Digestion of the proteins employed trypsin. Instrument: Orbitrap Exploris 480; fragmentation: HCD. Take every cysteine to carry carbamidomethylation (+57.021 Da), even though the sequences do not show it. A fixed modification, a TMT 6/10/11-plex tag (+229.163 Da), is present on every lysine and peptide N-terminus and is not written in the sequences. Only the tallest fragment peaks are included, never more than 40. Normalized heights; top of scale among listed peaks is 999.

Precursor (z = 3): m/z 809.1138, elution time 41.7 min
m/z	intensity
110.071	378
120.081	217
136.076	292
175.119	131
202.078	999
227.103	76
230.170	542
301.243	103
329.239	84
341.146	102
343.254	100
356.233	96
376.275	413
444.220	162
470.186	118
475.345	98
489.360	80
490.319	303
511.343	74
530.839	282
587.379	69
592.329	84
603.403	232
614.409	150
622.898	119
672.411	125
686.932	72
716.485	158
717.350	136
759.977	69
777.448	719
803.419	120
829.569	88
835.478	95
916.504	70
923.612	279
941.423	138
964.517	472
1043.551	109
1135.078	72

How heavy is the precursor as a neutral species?
Subtract 1.00728 from the m/z and multiply the result by 3: 2424.320 Da.

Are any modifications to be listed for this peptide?
No, none to report.

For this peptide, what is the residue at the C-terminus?
Lysine, written K.

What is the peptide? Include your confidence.
ILSEYEPENEYLLLNK
Assignment confidence: confident, 99%

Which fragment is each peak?
136.076 → immonium Y
230.170 → intact tag
341.146 → internal-PEN
343.254 → b1+
376.275 → y1+
470.186 → internal-EPEN
490.319 → y2+
603.403 → y3+
672.411 → b4+
716.485 → y4+
829.569 → y5+
835.478 → b5+
964.517 → b6+
1043.551 → b7-H2O+

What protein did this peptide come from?
Glycosyltransferase family 1 protein (EU348_22300, A0A411DTU4, Chryseobacterium indologenes), residues 27 to 42.

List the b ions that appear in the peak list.
b1, b4, b5 and b6.

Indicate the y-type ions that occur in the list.
y1, y2, y3, y4 and y5.